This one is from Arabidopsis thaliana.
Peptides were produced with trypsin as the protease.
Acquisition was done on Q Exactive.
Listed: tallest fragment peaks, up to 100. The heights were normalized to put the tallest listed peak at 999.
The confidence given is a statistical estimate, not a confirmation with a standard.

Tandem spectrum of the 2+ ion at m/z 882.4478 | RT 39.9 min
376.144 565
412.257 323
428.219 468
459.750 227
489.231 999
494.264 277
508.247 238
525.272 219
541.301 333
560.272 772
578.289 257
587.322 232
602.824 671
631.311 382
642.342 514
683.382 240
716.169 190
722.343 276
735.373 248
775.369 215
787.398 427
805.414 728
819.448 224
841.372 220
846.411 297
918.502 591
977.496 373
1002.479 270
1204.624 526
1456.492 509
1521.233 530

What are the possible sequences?
VQLAETYLSQAALGDAN (0.99)

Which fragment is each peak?
376.144 (y4) | 489.231 (y5 +L) | 560.272 (y6 +A) | 631.311 (y7 +A) | 846.411 (y9 +SQ) | 412.257 (b4) | 541.301 (b5 +E) | 642.342 (b6 +T) | 805.414 (b7 +Y) | 918.502 (b8 +L) | 1204.624 (b11 +SQA) | 787.398 (b7-H2O)

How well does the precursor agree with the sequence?
Computed m/z 882.4441, giving +4.1 ppm error.